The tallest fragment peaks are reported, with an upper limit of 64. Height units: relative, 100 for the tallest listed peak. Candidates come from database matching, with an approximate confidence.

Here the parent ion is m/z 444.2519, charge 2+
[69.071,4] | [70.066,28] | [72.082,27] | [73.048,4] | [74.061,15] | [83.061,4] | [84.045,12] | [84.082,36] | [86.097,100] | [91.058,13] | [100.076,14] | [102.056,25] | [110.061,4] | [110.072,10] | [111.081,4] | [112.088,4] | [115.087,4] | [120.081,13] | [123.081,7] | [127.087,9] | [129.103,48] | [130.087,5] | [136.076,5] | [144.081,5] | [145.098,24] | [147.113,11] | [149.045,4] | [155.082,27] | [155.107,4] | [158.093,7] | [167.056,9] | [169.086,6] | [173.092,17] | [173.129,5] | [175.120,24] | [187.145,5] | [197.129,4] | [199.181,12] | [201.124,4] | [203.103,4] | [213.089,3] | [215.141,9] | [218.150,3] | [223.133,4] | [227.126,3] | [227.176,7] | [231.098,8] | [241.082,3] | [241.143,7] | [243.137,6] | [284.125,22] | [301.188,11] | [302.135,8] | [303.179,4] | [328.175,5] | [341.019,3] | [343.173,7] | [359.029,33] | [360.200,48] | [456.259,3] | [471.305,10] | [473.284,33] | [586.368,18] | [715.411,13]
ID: ATELLGGAR
Estimated confidence: very high, 99%
PTMs: none; Elemental formula: C37H66N12O13; Calculated monoisotopic mass: 886.4872 Da; Intensity explained: 53%; Backbone bonds with an ion: 6 of 8; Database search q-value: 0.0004; Protein: Fumarate hydratase class II (fumC, A0A0K2GC26); Protein positions: 129-137; Organism: Nitrospira moscoviensis; Neutral mass: 886.489 Da; Order not fixed by the main ion series: A1-T2, G7-A8
Matched peaks: 175.12 -> y1 | 303.18 -> y3 | 360.20 -> y4 | 473.28 -> y5 | 586.37 -> y6 | 715.41 -> y7 | 173.09 -> b2 | 302.14 -> b3 | 158.09 -> y1-NH3 | 343.17 -> y4-NH3 | 456.26 -> y5-NH3 | 155.08 -> b2-H2O | 284.13 -> b3-H2O | 145.10 -> a2 | 199.18 -> internal LL-CO | 203.10 -> internal TE-CO | 213.09 -> internal TE-H2O | 227.18 -> internal LL | 231.10 -> internal TE | 74.06 -> imm. T | 84.05 -> imm. E-H2O | 86.10 -> imm. L/I | 102.06 -> imm. E | 112.09 -> imm. R-NH3

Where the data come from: The sample derives from Nitrospira moscoviensis. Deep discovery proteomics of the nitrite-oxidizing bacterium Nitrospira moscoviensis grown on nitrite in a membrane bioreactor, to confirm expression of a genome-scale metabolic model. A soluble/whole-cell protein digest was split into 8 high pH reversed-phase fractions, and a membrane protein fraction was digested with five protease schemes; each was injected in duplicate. The sample: strain: M-1; genome: NZ_CP011801.1; material: cells; medium: NOB mineral salts medium with nitrite; setting: membrane bioreactor, steady state; extract: membrane protein fraction (DDM solubilised). Proteolysis: trypsin. Source instrument: Q Exactive.